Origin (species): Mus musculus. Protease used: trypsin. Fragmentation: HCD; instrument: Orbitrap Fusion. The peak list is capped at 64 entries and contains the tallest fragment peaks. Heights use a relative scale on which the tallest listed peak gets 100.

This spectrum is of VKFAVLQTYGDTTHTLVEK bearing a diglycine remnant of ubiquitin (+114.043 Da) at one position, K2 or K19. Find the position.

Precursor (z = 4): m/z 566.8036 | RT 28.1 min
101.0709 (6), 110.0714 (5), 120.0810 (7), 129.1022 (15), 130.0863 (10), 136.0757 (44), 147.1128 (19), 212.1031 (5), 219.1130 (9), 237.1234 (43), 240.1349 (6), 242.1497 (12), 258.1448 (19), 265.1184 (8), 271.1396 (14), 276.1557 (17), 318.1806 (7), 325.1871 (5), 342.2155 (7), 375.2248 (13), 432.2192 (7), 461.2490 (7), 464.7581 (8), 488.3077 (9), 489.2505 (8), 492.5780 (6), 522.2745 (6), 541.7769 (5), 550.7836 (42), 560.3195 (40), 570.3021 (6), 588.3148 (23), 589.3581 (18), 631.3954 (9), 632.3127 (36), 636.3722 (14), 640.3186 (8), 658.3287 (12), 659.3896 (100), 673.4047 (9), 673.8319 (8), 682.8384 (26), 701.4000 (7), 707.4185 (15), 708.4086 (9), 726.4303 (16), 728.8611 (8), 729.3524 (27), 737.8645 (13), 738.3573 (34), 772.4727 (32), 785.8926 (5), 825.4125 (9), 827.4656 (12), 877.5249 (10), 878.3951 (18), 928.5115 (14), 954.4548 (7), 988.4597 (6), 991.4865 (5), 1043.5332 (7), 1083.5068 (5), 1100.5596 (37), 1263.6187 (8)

So it is K2: VK(+114.04)FAVLQTYGDTTHTLVEK. For y10++ at 550.7836, b4 at 560.3195 and b5 at 659.3896, K2 gives a match and placement on K19 gives none.

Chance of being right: 99%
Assignments: 101.0709 immonium Q, 110.0714 immonium H, 120.0810 immonium F, 129.1022 y1-H2O, 130.0863 y1-NH3, 136.0757 immonium Y, 147.1128 y1, 219.1130 internal FA, 237.1234 internal TY-CO, 242.1497 internal LQ, 258.1448 y2-H2O, 265.1184 internal TY, 276.1557 y2, 318.1806 internal FAV, 325.1871 b2-NH3, 342.2155 b2, 375.2248 y3, 461.2490 internal K(+114.04)FA, 464.7581 y8++, 488.3077 y4, 522.2745 y9++, 541.7769 y10-H2O++, 550.7836 y10++, 560.3195 b4, 589.3581 y5, 631.3954 a5, 632.3127 y11++, 659.3896 b5, 673.8319 y12-H2O++, 682.8384 y12++, 708.4086 y6-H2O, 737.8645 y13-H2O++, 738.3573 y13-NH3++, 772.4727 b6, 827.4656 y7, 928.5115 y8, 1043.5332 y9, 1100.5596 y10, 1263.6187 y11